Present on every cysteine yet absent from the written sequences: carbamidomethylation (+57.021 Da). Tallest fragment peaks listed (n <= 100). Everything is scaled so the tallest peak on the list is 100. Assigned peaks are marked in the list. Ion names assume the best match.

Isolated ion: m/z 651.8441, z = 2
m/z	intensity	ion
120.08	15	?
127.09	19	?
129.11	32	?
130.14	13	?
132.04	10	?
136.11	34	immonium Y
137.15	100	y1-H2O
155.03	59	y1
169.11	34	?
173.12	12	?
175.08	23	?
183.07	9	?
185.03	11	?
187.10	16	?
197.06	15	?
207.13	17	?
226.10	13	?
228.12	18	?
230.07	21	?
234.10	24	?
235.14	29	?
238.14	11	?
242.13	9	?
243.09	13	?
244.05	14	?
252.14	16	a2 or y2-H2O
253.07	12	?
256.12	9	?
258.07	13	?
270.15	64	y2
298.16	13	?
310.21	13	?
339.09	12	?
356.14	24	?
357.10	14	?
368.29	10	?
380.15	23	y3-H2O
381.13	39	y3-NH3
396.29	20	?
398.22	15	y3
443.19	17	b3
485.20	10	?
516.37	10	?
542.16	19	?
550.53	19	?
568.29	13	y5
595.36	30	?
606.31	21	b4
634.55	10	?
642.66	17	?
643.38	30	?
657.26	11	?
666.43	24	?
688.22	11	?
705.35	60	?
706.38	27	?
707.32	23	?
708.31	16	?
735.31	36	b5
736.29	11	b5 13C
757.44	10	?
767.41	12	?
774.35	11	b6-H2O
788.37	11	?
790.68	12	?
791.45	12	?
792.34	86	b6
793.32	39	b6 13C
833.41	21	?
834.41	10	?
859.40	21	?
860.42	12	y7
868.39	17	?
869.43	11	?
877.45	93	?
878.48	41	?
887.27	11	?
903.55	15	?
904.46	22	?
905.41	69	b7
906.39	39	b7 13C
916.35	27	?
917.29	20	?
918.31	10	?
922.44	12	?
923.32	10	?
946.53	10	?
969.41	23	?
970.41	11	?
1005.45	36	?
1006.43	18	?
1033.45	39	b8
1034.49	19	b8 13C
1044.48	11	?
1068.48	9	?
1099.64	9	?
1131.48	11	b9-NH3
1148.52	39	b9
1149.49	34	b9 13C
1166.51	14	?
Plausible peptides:
  R[Label:13C(6)15N(4)]LYYEGLQDK[Label:13C(6)15N(2)] (confident)
Elemental formula: C46[13C]12H89N9[15N]6O18; Explained intensity: 38%; Backbone bonds with an ion: 7 of 9; Source protein: Hepatocyte growth factor-regulated tyrosine kinase substrate (HGS, O14964); Location: 464-473; Taxon: Homo sapiens; Order not shown by the fragments: R1-Y3

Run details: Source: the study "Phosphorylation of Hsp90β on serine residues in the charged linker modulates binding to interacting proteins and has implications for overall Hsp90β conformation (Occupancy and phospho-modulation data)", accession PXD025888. Taxon: Homo sapiens. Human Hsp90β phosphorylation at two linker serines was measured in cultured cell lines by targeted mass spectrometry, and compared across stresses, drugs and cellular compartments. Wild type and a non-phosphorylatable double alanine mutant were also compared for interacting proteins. Data were collected on Orbitrap Fusion. The fragment scans are low resolution (about ±0.5 m/z).